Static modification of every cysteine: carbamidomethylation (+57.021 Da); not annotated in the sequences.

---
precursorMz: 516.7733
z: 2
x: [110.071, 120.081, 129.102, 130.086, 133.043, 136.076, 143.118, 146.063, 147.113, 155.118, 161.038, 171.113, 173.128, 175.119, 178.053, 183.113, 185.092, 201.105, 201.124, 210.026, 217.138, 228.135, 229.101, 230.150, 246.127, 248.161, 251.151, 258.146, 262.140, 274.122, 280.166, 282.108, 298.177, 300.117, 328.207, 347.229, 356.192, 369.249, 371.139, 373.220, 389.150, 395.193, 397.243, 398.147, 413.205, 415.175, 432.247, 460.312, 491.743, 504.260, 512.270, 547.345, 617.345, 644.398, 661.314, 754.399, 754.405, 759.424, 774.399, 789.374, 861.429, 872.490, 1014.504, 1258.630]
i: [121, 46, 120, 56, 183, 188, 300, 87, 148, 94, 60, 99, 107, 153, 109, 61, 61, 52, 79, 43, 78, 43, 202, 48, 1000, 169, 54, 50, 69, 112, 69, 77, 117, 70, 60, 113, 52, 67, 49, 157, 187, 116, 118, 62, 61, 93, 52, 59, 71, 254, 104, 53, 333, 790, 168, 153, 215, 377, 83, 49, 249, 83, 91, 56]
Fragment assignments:
mz,ion
147.113,y1
248.161,y2
347.229,y3
460.312,y4
547.345,y5
644.398,y6
759.424,y7
274.122,b2
389.150,b3
129.102,y1-H2O
130.086,y1-NH3
230.150,y2-H2O
371.139,b3-H2O
133.043,a1
246.127,a2
280.166,int PSL-H2O
282.108,int DPS-H2O
298.177,int PSL
300.117,int DPS
397.243,int PSLV
413.205,int LDPS
Peptide candidates:
  CLDPSLVTK	99%
Mods: only the fixed ones | Elemental formula: C44H77N11O15S | Error: -0.1 ppm | Intensity explained: 46% | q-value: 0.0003 | From protein: Signal recognition particle subunit SRP68 (Srp68, Q8BMA6) | Protein's organism: Mus musculus | Specificity: one end was not made by the enzyme

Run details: Sample origin: Mus musculus. Sample details: strain: EGFP-SSC cell line; material: spermatogonial stem cell lysate; treatment: H3K9me2 peptide bait; time: 48 h differentiation co-culture; extract: biotin-streptavidin peptide pull-down, on-bead digest. Digested with trypsin. The instrument used was Orbitrap Fusion Lumos. Fragment peaks have been charge-reduced to 1+ wherever their charge could be determined.